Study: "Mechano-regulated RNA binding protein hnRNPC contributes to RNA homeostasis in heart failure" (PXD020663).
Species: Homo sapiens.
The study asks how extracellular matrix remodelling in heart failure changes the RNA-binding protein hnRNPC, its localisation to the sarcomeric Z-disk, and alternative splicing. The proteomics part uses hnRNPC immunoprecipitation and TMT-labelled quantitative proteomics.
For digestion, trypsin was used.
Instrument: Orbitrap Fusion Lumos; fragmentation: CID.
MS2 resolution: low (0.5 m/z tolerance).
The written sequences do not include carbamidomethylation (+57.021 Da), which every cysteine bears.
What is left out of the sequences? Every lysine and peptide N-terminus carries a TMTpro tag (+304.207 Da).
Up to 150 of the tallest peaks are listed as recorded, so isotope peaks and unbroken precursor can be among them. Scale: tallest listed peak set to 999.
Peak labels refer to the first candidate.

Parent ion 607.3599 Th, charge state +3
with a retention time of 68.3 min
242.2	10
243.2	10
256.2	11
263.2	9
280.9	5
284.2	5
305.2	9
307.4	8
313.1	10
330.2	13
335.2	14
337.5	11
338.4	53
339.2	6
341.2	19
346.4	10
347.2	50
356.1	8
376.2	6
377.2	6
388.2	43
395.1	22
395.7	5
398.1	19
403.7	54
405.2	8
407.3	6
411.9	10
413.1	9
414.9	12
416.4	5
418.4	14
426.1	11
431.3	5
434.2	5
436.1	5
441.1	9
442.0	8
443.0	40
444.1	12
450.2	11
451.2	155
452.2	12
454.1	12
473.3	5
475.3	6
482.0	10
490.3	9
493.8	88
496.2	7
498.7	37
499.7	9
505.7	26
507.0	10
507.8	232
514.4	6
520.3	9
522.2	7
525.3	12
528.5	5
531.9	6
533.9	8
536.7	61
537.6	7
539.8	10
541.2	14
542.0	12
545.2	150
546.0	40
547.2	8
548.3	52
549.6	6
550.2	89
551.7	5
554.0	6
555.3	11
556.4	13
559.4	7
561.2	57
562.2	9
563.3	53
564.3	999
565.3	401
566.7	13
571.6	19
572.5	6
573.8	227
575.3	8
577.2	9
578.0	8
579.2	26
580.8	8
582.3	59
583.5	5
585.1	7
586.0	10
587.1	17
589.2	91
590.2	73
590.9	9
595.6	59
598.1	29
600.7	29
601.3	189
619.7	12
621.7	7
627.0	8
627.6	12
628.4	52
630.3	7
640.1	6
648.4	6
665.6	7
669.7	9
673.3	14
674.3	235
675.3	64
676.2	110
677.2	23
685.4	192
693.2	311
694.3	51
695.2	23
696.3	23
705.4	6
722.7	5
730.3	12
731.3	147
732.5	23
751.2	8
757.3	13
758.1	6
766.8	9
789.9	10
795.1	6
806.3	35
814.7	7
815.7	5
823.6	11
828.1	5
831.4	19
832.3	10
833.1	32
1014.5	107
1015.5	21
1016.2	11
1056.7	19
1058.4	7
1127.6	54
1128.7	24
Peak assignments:
- 451.2: y1 +K
- 693.2: y3 +QN
- 347.2: y3^2
- 806.3: y4 +I
- 403.7: y4^2
- 545.2: y6^2 +PW
- 573.8: y7^2 +G
- 561.2: b3 +ANA
- 674.3: b4 +I
- 731.3: b5 +G
- 1014.5: b7 +PW
- 507.8: b7^2
- 1127.6: b8 +I
- 564.3: b8^2
- 628.4: b9^2 +Q
- 685.4: b10^2 +N
- 548.3: y2-17
- 498.7: b7-18^2
- 676.2: y3-17 or b10-18^2
- 601.3: precursor-18^3
- 452.2: y1 M+1
- 562.2: b3 M+1
- 694.3: y3 M+1
- 732.5: b5 M+1
- 1015.5: b7 M+1
- 1128.7: b8 M+1
Candidate: ANAIGPWIQNK
Probability correct: 99%
Also possible: none in contention
Mods: only the fixed ones | Mass error: -1.2 ppm | Explained intensity: 60% | Backbone bonds with an ion: 7 of 10 | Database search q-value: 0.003 | Protein: Alpha-actinin-2 (ACTN2, P35609) | Residues: 646-656 | Organism: Homo sapiens | Measured neutral mass: 1819.058 Da | Cleavage: one end was not made by the enzyme